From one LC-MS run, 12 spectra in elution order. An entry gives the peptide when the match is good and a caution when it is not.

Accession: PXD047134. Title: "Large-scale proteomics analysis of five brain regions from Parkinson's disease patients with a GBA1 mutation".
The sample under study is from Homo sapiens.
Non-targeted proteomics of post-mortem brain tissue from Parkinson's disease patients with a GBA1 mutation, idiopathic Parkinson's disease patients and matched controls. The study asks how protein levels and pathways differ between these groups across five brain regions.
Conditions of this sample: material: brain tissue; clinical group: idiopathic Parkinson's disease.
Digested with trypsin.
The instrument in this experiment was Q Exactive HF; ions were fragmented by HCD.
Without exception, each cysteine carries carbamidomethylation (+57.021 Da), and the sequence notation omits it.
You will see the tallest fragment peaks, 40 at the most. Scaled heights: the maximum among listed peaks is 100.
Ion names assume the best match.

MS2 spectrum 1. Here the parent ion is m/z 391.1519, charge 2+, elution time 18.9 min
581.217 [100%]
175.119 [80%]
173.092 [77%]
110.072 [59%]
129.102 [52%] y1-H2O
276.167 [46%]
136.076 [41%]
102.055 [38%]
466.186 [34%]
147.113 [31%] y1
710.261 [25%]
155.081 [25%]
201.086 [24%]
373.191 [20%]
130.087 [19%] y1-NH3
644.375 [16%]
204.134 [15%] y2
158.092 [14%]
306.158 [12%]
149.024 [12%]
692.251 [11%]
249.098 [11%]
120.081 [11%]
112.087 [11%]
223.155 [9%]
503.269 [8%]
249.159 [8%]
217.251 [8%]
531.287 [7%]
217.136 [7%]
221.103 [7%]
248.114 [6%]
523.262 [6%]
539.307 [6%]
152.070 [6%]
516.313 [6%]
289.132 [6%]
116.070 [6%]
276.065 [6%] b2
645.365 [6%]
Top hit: DCMNGGK (confidence 50%)

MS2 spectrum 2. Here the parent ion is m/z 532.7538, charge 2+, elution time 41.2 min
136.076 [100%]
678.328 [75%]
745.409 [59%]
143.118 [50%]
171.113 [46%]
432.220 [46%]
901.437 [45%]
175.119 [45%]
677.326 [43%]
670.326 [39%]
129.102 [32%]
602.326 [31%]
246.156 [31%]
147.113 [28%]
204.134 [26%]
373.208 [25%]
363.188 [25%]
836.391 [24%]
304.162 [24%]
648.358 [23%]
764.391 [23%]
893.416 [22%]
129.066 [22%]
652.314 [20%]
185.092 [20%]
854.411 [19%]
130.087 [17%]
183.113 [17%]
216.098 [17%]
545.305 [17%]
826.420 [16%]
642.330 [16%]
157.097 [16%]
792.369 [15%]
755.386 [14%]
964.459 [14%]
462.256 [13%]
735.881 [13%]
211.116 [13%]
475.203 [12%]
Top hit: no peptide assigned

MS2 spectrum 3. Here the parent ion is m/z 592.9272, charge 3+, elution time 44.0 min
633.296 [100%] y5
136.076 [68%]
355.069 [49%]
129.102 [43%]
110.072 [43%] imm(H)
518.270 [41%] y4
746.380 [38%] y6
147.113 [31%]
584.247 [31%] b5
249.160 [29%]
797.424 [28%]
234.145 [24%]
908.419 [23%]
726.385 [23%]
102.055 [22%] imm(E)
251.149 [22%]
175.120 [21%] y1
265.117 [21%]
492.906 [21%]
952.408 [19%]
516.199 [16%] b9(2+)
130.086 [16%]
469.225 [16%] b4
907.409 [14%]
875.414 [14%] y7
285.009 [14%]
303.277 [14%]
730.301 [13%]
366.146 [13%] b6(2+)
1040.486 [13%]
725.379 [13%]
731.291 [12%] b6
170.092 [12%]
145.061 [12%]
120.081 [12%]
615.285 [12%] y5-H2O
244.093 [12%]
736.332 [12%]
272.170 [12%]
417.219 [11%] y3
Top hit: HM(+15.99)ALDM(+15.99)GNEIDTQNR (confidence 99%)
Monoisotopic mass: 1775.7567 Da
Precursor mass error: +1.7 ppm
Cleavages seen: 9 of 14

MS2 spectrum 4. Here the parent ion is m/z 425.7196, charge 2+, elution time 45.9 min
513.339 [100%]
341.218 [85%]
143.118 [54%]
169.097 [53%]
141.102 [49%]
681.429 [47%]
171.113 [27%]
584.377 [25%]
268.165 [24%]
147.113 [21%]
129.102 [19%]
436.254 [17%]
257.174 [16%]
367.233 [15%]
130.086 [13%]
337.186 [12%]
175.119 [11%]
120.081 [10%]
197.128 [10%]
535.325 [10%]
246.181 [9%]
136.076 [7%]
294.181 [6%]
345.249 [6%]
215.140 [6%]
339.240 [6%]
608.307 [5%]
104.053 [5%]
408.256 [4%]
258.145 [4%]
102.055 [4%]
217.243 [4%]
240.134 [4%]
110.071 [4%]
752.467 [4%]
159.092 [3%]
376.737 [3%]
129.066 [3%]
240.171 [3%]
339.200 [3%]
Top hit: unknown

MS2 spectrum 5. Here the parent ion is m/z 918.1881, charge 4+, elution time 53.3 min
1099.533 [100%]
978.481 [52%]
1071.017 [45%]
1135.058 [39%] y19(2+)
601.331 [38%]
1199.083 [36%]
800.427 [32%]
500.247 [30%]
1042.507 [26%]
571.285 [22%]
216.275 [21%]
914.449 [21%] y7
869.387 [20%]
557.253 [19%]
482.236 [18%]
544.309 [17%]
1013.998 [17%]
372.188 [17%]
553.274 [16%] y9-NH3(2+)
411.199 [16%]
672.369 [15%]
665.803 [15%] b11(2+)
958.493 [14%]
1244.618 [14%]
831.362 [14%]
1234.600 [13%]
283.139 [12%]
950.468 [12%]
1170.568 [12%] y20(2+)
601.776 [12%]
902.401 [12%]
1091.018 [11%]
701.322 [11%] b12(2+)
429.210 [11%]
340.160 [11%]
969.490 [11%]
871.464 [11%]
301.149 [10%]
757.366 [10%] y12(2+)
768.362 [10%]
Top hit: EQLSDHFKDVMAGLMYPPPLYDAHELWHAMK (confidence 35%)

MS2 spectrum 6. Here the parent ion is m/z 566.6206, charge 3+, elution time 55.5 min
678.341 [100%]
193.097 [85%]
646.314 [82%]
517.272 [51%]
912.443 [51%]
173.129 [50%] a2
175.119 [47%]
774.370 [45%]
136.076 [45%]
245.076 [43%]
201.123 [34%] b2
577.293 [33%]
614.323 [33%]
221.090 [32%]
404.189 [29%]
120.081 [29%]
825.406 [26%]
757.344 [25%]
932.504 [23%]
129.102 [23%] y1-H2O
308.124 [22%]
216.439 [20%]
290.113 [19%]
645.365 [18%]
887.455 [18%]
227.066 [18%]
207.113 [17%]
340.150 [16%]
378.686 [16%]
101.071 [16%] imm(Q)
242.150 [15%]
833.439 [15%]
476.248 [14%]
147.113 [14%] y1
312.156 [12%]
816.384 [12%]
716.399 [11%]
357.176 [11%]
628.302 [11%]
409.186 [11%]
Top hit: SIHEQDTNVNNSVLK (confidence 60%)
Likely also present: EDLQELNDR (2+, m/z 566.27): y1 at 175.119; b2 at 245.076; y3 at 404.189; y4 at 517.272; y5 at 646.314; y6 at 774.370; y7 at 887.455

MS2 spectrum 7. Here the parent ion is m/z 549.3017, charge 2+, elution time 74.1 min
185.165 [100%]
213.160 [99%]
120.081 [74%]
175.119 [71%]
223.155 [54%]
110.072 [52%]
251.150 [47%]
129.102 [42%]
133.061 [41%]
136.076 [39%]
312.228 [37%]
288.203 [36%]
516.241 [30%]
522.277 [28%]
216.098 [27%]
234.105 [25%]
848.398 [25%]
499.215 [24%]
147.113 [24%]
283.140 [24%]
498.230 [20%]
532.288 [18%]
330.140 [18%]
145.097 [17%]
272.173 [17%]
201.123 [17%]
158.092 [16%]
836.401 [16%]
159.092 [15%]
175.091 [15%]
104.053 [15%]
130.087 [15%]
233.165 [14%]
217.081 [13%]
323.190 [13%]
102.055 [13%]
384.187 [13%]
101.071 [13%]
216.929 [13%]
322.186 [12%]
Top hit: none found

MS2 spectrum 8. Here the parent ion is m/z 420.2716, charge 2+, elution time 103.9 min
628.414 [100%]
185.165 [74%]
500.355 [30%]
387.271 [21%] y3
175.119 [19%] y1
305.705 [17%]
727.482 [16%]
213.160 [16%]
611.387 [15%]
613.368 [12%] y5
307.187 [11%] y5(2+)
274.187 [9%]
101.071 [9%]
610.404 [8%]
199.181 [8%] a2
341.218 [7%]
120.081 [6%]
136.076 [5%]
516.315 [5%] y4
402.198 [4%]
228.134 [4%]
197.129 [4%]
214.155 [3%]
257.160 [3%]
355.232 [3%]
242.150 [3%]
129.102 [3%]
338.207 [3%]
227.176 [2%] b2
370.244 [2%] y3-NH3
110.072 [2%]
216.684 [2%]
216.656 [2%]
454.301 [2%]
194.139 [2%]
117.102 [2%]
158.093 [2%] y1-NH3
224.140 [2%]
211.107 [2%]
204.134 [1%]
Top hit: LLPEVLR (confidence 55%)

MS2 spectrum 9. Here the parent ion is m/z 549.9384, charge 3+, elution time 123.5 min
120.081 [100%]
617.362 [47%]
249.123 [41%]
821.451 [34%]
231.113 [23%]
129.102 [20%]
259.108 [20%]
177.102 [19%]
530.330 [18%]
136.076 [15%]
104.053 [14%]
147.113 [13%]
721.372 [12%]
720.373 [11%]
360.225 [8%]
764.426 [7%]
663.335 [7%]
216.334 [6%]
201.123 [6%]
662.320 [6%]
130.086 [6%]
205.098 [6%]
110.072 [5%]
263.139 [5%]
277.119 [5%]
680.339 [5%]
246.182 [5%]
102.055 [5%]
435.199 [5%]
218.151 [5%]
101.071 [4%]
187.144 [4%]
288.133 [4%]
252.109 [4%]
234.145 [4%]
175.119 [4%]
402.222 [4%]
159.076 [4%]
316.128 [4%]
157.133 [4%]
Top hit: unidentified
Several fragments fit a peptide of similar m/z: EFGFSGLNVK (2+, m/z 549.29): y1 at 147.113; y2 at 246.182; b2 at 277.119; y3 at 360.225; y5 at 530.330; y6 at 617.362; y7 at 764.426; y8 at 821.451

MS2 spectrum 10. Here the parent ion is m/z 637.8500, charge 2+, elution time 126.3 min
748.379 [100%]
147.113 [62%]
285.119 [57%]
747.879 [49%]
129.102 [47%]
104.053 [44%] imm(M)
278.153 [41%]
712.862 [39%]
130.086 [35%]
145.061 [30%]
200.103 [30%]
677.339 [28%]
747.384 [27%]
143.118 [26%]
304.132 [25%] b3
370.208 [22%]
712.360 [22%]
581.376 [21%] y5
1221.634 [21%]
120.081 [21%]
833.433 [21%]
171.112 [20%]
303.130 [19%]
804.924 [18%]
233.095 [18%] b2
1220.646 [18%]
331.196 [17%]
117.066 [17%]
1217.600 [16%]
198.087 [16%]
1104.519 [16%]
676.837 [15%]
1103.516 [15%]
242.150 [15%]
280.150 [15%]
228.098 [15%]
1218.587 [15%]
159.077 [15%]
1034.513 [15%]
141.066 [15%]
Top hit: TMALYNPIPVR (confidence 90%)
Monoisotopic mass: 1273.6853 Da
Precursor mass error: +0.1 ppm
Cleavages seen: 3 of 10

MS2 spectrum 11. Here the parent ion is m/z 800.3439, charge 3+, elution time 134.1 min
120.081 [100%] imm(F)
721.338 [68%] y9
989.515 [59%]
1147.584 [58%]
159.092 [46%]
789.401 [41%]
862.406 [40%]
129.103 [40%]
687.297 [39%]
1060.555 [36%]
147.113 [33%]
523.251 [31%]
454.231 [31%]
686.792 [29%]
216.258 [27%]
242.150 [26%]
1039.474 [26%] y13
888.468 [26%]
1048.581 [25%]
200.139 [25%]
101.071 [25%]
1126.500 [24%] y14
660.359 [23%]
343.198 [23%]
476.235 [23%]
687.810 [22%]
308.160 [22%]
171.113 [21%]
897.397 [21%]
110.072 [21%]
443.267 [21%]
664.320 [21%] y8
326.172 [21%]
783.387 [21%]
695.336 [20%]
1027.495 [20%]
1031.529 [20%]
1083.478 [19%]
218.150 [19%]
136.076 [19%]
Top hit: GGGFGGGSSFGGGSGFSGGGFGGGGFGGGR (confidence 60%)

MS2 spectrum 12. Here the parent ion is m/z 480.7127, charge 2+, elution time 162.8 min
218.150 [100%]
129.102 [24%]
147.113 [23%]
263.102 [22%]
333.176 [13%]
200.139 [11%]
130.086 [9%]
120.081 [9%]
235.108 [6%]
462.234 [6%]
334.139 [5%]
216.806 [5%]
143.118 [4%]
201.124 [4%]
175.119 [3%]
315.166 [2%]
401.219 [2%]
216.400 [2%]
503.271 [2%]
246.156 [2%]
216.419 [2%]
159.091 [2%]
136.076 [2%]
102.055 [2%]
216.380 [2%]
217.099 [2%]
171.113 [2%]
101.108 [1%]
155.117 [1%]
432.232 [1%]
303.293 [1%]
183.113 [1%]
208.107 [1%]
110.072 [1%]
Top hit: unidentified